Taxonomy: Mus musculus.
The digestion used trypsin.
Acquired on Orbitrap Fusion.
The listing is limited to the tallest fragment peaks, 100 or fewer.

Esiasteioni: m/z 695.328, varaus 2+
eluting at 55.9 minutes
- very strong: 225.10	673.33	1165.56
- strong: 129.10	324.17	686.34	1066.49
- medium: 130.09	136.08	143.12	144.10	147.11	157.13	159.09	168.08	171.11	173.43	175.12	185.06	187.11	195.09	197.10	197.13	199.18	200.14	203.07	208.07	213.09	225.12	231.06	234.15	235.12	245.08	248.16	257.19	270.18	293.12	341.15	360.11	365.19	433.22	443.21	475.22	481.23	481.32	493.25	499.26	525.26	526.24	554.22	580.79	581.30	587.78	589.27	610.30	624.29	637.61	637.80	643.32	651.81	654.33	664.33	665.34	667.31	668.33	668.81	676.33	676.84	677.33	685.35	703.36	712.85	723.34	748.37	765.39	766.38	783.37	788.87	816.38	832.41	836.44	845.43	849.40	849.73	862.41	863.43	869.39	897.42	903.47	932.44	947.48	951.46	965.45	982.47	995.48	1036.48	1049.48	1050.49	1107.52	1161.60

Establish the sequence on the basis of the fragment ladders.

The neutral mass calculated from the precursor m/z 695.328 and charge 2+ is 1388.641 Da.

Stepping through the y ions from the C-terminus, beginning from water plus a proton (19.018):
y1 147.11: +128.09 = K
y2 234.15: +87.04 = S
y3 365.19: +131.04 = M
y4 493.25: +128.06 = Q
y5 624.29: +131.04 = M
y7 836.44: +212.15 = a gap consistent with L/I + V
y8 951.46: +115.02 = D
y9 1066.49: +115.03 = D
y10 1165.56: +99.07 = V
From the end of the y ladder to the whole peptide (MH+): 224.09 = a gap consistent with H + S

The b ions, taken from the N-terminus, build up from a proton (1.007):
b2 225.10: +224.09 = a gap consistent with H + S
b3 324.17: +99.07 = V
b5 554.22: +230.05 = tentatively D + D
b6 667.31: +113.09 = L/I
b7 766.38: +99.07 = V
b8 897.42: +131.04 = M

Together the steps give <gap 224.09>VDDLVMQMSK, with each open stretch written as its mass. Any L could be I.

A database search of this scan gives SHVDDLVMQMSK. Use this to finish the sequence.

- SH: calculated 224.091, observed 224.09
The whole peptide comes to 1388.643 Da, against 1388.641 measured.

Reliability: 0.99
What each peak is:
  147.11 y1
  234.15 y2
  365.19 y3
  493.25 y4
  624.29 y5
  836.44 y7
  951.46 y8
  1066.49 y9
  1165.56 y10
  651.81 y11^2
  225.10 b2
  324.17 b3
  554.22 b5
  667.31 b6
  766.38 b7
  897.42 b8
  129.10 y1-18
  130.09 y1-17
  748.37 b7-18
  197.10 a2
  443.21 internal VDDL